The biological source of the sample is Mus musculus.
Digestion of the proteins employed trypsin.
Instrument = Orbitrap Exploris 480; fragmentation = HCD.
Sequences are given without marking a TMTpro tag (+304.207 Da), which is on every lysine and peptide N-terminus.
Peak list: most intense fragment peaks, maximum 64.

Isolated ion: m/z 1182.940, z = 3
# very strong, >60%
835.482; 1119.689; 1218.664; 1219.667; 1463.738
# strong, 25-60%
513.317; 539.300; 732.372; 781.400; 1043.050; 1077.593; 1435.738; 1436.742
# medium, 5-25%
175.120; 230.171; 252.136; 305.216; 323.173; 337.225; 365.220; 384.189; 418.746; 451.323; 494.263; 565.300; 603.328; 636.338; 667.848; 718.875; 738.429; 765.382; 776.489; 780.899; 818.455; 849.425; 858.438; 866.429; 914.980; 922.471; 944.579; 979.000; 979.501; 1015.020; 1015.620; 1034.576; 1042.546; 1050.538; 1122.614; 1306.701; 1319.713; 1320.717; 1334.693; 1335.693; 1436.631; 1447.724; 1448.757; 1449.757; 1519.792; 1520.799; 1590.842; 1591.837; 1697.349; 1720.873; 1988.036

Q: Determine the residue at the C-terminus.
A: R, that is, arginine.

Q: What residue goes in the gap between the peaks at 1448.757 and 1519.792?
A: Peak-to-peak difference 71.035; matches alanine (A), residue mass 71.037.

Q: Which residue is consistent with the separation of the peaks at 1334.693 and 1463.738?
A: A gap of 129.045 fits glutamate (E), residue mass 129.043.

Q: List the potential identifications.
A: RSVVESDQEEPPGLEAAETPSAQPPQPLQR
How sure: secure, 99%

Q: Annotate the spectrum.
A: 175.120 y1 | 513.317 y4 | 738.429 y6 | 835.482 y7 | 1034.576 y9 | 1218.664 y11 | 1319.713 y12 | 1448.757 y13 | 1519.792 y14 | 1590.842 y15 | 1042.546 y20++ | 1077.593 b7 | 539.300 b7++ | 603.328 b8++ | 1334.693 b9 | 667.848 b9++ | 1463.738 b10 | 732.372 b10++ | 780.899 b11++ | 979.000 b15++ | 818.455 y7-NH3 | 849.425 b13-NH3++ | 1306.701 a9 | 1435.738 a10 | 252.136 PPG internal | 323.173 QPP internal | 365.220 PPGL internal | 384.189 PSAQ internal | 494.263 PPGLE internal | 565.300 PPGLEA internal | 305.216 tag ion | 781.400 b11++ iso1 | 979.501 b15++ iso1 | 1043.050 y20++ iso1 | 1219.667 y11 iso1 | 1320.717 y12 iso1 | 1335.693 b9 iso1 | 1436.742 a10 iso1 | 1520.799 y14 iso1 | 1591.837 y15 iso1

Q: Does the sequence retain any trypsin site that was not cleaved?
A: The missed-cleavage count is 1, with no cut after R1.

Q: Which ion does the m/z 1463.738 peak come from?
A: For m/z 1463.738, the assignment is b10: the first 10 residues (RSVVESDQEE), charge 1+.

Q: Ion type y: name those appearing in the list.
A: y1, y4, y6, y7, y9, y11, y12, y13, y14, y15 and y20.